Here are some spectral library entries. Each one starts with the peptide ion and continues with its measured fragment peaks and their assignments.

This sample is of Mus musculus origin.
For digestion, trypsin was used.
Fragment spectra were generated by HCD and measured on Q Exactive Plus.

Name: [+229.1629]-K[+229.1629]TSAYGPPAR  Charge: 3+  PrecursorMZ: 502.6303
• 110.071 — 86;
• 112.087 — 58 <imm. R-NH3>;
• 115.086 — 37;
• 116.071 — 52;
• 136.075 — 167 <imm. Y>;
• 155.081 — 44 <int(GP)>;
• 157.108 — 46 <y1-H2O>;
• 158.092 — 119 <y1-NH3>;
• 175.118 — 607 <y1>;
• 188.159 — 35;
• 230.169 — 517 <tag ion>;
• 246.155 — 45 <y2>;
• 247.196 — 66;
• 248.180 — 294;
• 266.149 — 40 <int(PPA)>;
• 280.219 — 147;
• 283.175 — 33;
• 294.216 — 85 <b1 2+>;
• 301.206 — 54;
• 326.182 — 51 <y3-NH3>;
• 330.742 — 52;
• 343.208 — 31 <y3>;
• 344.211 — 31;
• 344.742 — 67 <b2 2+>;
• 374.259 — 127;
• 376.274 — 44;
• 380.228 — 47;
• 388.256 — 174 <b3 2+>;
• 400.274 — 33;
• 409.777 — 258;
• 423.233 — 84 <y4-NH3>;
• 423.774 — 392 <b4 2+>;
• 431.301 — 32;
• 440.259 — 67 <y4>;
• 480.254 — 39 <y5-NH3>;
• 487.957 — 30;
• 488.291 — 35;
• 491.308 — 164;
• 497.280 — 149 <y5>;
• 505.306 — 258 <b5 2+>;
• 519.819 — 47;
• 533.314 — 56;
• 533.816 — 999 <b6 2+>;
• 582.342 — 95 <b7 2+>;
• 605.379 — 40;
• 638.862 — 58;
• 660.342 — 82 <y6>;
• 666.386 — 72 <b9 2+>;
• 674.379 — 227;
• 674.880 — 405;
• 675.884 — 433;
• 704.445 — 32;
• 731.381 — 51 <y7>;
• 818.411 — 78 <y8>;
• 847.520 — 35;
• 848.522 — 36;
• 849.529 — 49;
• 919.462 — 76 <y9>;
• 1066.624 — 50 <b6>;
• 1189.621 — 48;
• 1191.625 — 56;
• 1193.636 — 49;
• 1195.649 — 65;
• 1197.633 — 49
Match confidence: high, 99%

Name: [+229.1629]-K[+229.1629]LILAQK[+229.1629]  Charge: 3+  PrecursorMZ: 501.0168
• 158.092 — 81;
• 173.149 — 73;
• 175.118 — 375;
• 186.152 — 59;
• 188.159 — 82;
• 230.169 — 999 <tag ion>;
• 247.196 — 55;
• 271.175 — 83;
• 280.219 — 306;
• 293.715 — 33;
• 294.216 — 504 <b1 2+>;
• 331.216 — 76;
• 336.260 — 73;
• 336.760 — 608;
• 350.268 — 101;
• 350.758 — 945 <b2 2+>;
• 376.274 — 368 <y1>;
• 393.302 — 526;
• 406.799 — 69;
• 407.300 — 865 <b3 2+>;
• 431.303 — 58;
• 432.310 — 68;
• 444.299 — 115;
• 449.845 — 140;
• 463.841 — 363 <b4 2+>;
• 479.813 — 73;
• 487.306 — 94 <y2-NH3>;
• 492.821 — 85;
• 495.341 — 56 <parent-NH3 3+>;
• 499.359 — 209 <b5 2+>;
• 504.331 — 275 <y2>;
• 507.873 — 55;
• 545.392 — 65;
• 549.390 — 33;
• 557.382 — 137;
• 559.354 — 55;
• 563.388 — 93 <b6 2+>;
• 572.393 — 65;
• 575.368 — 527 <y3>;
• 580.524 — 83;
• 587.427 — 139 <b1>;
• 628.420 — 158;
• 636.443 — 98;
• 656.465 — 56;
• 671.959 — 313;
• 672.461 — 590;
• 673.463 — 729;
• 688.452 — 441 <y4>;
• 697.442 — 119;
• 700.506 — 124 <b2>;
• 715.451 — 193;
• 773.480 — 53;
• 801.535 — 125 <y5>;
• 813.592 — 73 <b3>;
• 844.521 — 97;
• 845.517 — 147;
• 847.532 — 180;
• 848.523 — 114;
• 914.615 — 99 <y6>;
• 997.708 — 72 <b5>;
• 1184.780 — 65;
• 1186.787 — 103;
• 1190.800 — 78;
• 1192.797 — 57
Match confidence: high, 99%

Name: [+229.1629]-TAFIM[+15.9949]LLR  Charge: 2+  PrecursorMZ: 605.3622
• 109.076 — 23;
• 110.071 — 26;
• 112.087 — 24 <imm. R-NH3>;
• 116.071 — 22;
• 120.081 — 88 <imm. F>;
• 136.075 — 70;
• 137.602 — 26;
• 156.113 — 26;
• 158.092 — 82 <y1-NH3>;
• 173.149 — 26;
• 174.018 — 71;
• 175.002 — 28;
• 175.118 — 327 <y1>;
• 176.159 — 27;
• 186.152 — 25;
• 188.159 — 29;
• 197.128 — 28;
• 220.071 — 29;
• 229.128 — 41;
• 230.169 — 275 <tag ion>;
• 248.180 — 137;
• 267.075 — 74;
• 271.175 — 69 <y2-NH3>;
• 287.190 — 26;
• 288.201 — 13 <y2>;
• 303.222 — 52 <a1>;
• 331.216 — 83 <b1>;
• 342.213 — 29;
• 358.227 — 13;
• 359.211 — 30;
• 399.235 — 21;
• 401.286 — 29 <y3>;
• 402.254 — 80 <b2>;
• 458.279 — 13;
• 464.270 — 25;
• 484.322 — 28 <y4-CH4SO>;
• 521.327 — 68 <a3>;
• 538.325 — 75;
• 549.321 — 148 <b3>;
• 551.349 — 26;
• 551.852 — 29;
• 552.341 — 50;
• 564.358 — 29;
• 571.075 — 96;
• 572.059 — 13;
• 573.363 — 999 <parent-CH4SO 2+>;
• 577.354 — 28;
• 578.433 — 28;
• 597.851 — 34;
• 625.350 — 27;
• 634.411 — 83 <a4>;
• 662.405 — 151 <b4>;
• 716.417 — 13;
• 745.440 — 150 <b5-CH4SO>;
• 809.437 — 35 <b5>;
• 815.507 — 42 <y7-CH4SO>;
• 829.466 — 28;
• 858.525 — 52 <b6-CH4SO>;
• 869.452 — 13;
• 870.457 — 24;
• 916.553 — 31;
• 987.592 — 50;
• 988.594 — 113;
• 990.602 — 91
Match confidence: high, 99%

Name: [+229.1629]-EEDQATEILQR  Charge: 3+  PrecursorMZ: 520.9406
• 101.071 — 165 <imm. Q>;
• 102.055 — 142 <imm. E>;
• 110.072 — 43;
• 116.071 — 100;
• 120.081 — 47;
• 155.081 — 72;
• 158.093 — 64 <y1-NH3>;
• 175.119 — 522 <y1>;
• 176.160 — 52;
• 183.077 — 61;
• 185.092 — 54;
• 203.102 — 135 <int(TE-CO)>;
• 213.087 — 61 <int(TE-H2O)>;
• 215.139 — 65 <int(EI-CO)>;
• 230.170 — 278 <tag ion>;
• 231.098 — 188 <int(TE)>;
• 242.150 — 91 <int(LQ)>;
• 243.134 — 49 <int(EI)>;
• 244.150 — 47;
• 245.077 — 42 <int(ED)>;
• 245.181 — 90;
• 248.181 — 56;
• 262.184 — 44;
• 263.191 — 67;
• 268.140 — 69;
• 269.125 — 59;
• 286.151 — 199 <y2-NH3>;
• 288.203 — 134;
• 291.187 — 48;
• 302.146 — 45;
• 302.649 — 72;
• 303.176 — 207 <y2>;
• 331.218 — 48 <a1>;
• 344.182 — 57 <int(TEI)>;
• 359.213 — 176 <b1>;
• 376.276 — 45;
• 381.224 — 43;
• 382.209 — 62;
• 396.242 — 39;
• 399.235 — 98 <y3-NH3>;
• 416.262 — 506 <y3>;
• 460.260 — 68 <a2>;
• 470.245 — 41 <b2-H2O>;
• 485.223 — 47;
• 488.256 — 311 <b2>;
• 493.735 — 43;
• 529.346 — 548 <y4>;
• 531.298 — 60;
• 580.278 — 49;
• 585.271 — 55 <b3-H2O>;
• 602.289 — 49;
• 603.282 — 999 <b3>;
• 620.309 — 471;
• 640.379 — 104 <y5-H2O>;
• 658.388 — 347 <y5>;
• 703.345 — 132 <a4>;
• 731.340 — 478 <b4>;
• 759.435 — 332 <y6>;
• 774.383 — 57 <a5>;
• 802.377 — 150 <b5>;
• 812.464 — 50 <y7-H2O>;
• 830.473 — 100 <y7>;
• 885.414 — 50 <b6-H2O>;
• 1032.466 — 40 <b7>
Match confidence: high, 99%

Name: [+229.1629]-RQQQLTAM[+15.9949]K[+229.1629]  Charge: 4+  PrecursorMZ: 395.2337
• 109.065 — 82;
• 110.071 — 400;
• 111.080 — 65;
• 113.060 — 55;
• 115.075 — 70;
• 115.086 — 58;
• 116.070 — 65;
• 120.047 — 85;
• 120.080 — 293;
• 123.080 — 122;
• 137.096 — 43;
• 138.058 — 99;
• 139.075 — 59;
• 157.125 — 254;
• 158.091 — 66;
• 165.090 — 55;
• 166.085 — 89;
• 169.085 — 33;
• 175.118 — 171;
• 188.159 — 77;
• 193.141 — 127;
• 216.143 — 70;
• 230.159 — 306;
• 230.169 — 999 <tag ion>;
• 248.179 — 306;
• 255.094 — 64;
• 265.677 — 67;
• 272.191 — 76;
• 307.699 — 90;
• 313.182 — 34 <b3-NH3 2+>;
• 313.242 — 50;
• 321.696 — 167 <b3 2+>;
• 323.024 — 67;
• 323.189 — 145;
• 328.863 — 69;
• 330.209 — 404;
• 331.206 — 53;
• 337.206 — 123;
• 367.227 — 54;
• 371.727 — 449;
• 373.557 — 68;
• 373.891 — 81;
• 376.274 — 650 <y1>;
• 377.209 — 74 <b4-NH3 2+>;
• 379.234 — 56 <parent-CH4SO 4+>;
• 385.725 — 721 <b4 2+>;
• 386.259 — 92;
• 428.269 — 321;
• 437.006 — 34;
• 442.267 — 265 <b5 2+>;
• 459.310 — 261 <y2-CH4SO>;
• 470.776 — 235;
• 478.794 — 153;
• 483.785 — 370 <b6-H2O 2+>;
• 492.297 — 59;
• 492.791 — 301 <b6 2+>;
• 505.807 — 71;
• 514.314 — 63;
• 519.304 — 95 <b7-H2O 2+>;
• 523.308 — 54 <y2>;
• 528.309 — 136 <b7 2+>;
• 530.349 — 141 <y3-CH4SO>;
• 550.772 — 34;
• 770.441 — 63 <b4>
Match confidence: high, 99%

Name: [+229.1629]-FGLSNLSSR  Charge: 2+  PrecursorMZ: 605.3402
• 109.076 — 43;
• 110.071 — 313;
• 112.087 — 93 <imm. R-NH3>;
• 115.086 — 84;
• 116.070 — 74;
• 120.080 — 86 <imm. F>;
• 136.075 — 212;
• 158.092 — 286 <y1-NH3>;
• 173.149 — 43;
• 175.070 — 40 <int(SS)>;
• 175.118 — 569 <y1>;
• 176.159 — 58;
• 186.152 — 77;
• 188.159 — 103;
• 202.081 — 85 <int(SN)>;
• 202.118 — 37;
• 227.113 — 41;
• 228.133 — 38 <int(NL)>;
• 230.044 — 46;
• 230.169 — 999 <tag ion>;
• 243.096 — 42;
• 245.123 — 139 <y2-NH3>;
• 246.154 — 73;
• 248.179 — 507;
• 262.149 — 91 <y2>;
• 262.659 — 95;
• 276.657 — 45;
• 314.143 — 43;
• 315.164 — 53 <int(LSN)>;
• 320.172 — 39;
• 332.155 — 98 <y3-NH3>;
• 344.212 — 48;
• 349.242 — 154 <a1>;
• 377.236 — 184 <b1>;
• 415.248 — 80;
• 434.258 — 200 <b2>;
• 462.265 — 49 <y4>;
• 490.268 — 49;
• 519.345 — 87 <a3>;
• 547.341 — 233 <b3>;
• 551.830 — 115;
• 559.282 — 55 <y5-NH3>;
• 560.276 — 163;
• 590.335 — 39;
• 590.835 — 45;
• 596.334 — 176 <parent-H2O 2+>;
• 616.362 — 63 <b4-H2O>;
• 634.373 — 160 <b4>;
• 659.347 — 43;
• 663.335 — 72 <y6>;
• 720.419 — 54 <a5>;
• 730.403 — 69 <b5-H2O>;
• 748.414 — 499 <b5>;
• 833.439 — 234 <y8>;
• 833.504 — 42 <a6>;
• 861.498 — 110 <b6>;
• 948.528 — 92 <b7>;
• 980.510 — 149;
• 1034.530 — 63;
• 1035.529 — 92;
• 1037.534 — 68;
• 1051.545 — 162;
• 1052.545 — 432;
• 1054.556 — 400
Match confidence: high, 99%